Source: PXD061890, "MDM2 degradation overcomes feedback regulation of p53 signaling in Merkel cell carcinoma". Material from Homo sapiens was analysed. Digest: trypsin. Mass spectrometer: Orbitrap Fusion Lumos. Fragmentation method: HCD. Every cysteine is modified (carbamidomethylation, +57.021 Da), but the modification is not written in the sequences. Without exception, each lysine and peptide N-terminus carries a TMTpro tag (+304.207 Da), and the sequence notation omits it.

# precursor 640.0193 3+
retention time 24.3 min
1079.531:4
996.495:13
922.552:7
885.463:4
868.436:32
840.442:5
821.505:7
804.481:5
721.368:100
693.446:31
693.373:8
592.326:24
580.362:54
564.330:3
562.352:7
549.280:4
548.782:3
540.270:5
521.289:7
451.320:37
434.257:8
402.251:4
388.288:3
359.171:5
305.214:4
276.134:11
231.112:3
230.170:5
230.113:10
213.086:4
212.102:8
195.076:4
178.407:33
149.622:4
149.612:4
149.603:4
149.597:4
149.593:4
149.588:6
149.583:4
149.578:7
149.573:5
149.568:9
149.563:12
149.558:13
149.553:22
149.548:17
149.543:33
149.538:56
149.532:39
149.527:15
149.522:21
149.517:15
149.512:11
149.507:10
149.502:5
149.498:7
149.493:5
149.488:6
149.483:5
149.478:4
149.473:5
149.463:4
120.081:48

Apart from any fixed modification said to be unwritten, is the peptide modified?
No, there is none to report.

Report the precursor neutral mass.
First m/z − 1.00728, then × 3: 1917.036 Da.

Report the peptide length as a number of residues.
It contains 11 residues.

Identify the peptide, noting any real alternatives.
  ESAEFQTQLEK 99%

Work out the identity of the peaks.
120.081 = immonium F; 212.102 = QT-H2O internal; 230.113 = QT internal; 276.134 = FQ internal; 305.214 = intact tag; 402.251 = y4-H2O++; 434.257 = b1; 451.320 = y1; 521.289 = b2; 562.352 = y2-H2O; 564.330 = a3; 580.362 = y2; 592.326 = b3; 693.373 = a4; 693.446 = y3; 721.368 = b4; 804.481 = y4-NH3; 821.505 = y4; 840.442 = a5; 868.436 = b5; 922.552 = y5; 996.495 = b6; 1079.531 = b7-H2O

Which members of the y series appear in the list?
y1, y2, y3, y4 and y5.

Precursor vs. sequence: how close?
theoretical_mz=640.0186; error=+1.1 ppm.

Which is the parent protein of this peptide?
Nucleoprotein TPR (TPR, P12270), residues 996 to 1006.

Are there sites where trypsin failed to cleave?
There are none.